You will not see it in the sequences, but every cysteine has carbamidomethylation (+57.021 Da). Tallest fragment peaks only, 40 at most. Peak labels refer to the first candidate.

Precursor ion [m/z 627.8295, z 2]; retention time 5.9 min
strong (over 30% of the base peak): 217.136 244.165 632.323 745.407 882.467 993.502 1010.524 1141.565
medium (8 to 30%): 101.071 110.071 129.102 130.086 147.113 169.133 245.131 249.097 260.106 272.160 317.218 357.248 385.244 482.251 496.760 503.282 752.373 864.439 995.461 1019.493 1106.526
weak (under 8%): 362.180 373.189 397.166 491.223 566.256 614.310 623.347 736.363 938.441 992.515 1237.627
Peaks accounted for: imm. Q at 101.071; imm. H at 110.071; y1-H2O at 129.102; y1-NH3 at 130.086; y1 at 147.113; a2 at 217.136; b2 at 245.131; internal MQ at 260.106; y3 at 317.218; b3 at 373.189; internal MQH at 397.166; y9-H2O^2 at 496.760; y5 at 503.282; y6-H2O at 614.310; y6 at 632.323; y7 at 745.407; b6 at 752.373; y8 at 882.467; b8 at 938.441; y9-H2O at 992.515; y9-NH3 at 993.502; b9 at 995.461; y9 at 1010.524; y10 at 1141.565
Candidates:
  IMQHLEGEGLK: secure, 99%
Modifications: none
Molecular formula: C54H91N15O17S
Precursor mass error: +0.5 ppm
Bonds covered: 9 of 10
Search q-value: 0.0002
Measured neutral mass: 1253.644 Da
Stretches of unproven order: G7-E8

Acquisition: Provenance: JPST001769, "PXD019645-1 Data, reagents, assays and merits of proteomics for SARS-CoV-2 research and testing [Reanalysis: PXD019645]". The digesting enzyme was trypsin. Data acquired on Orbitrap Fusion Lumos.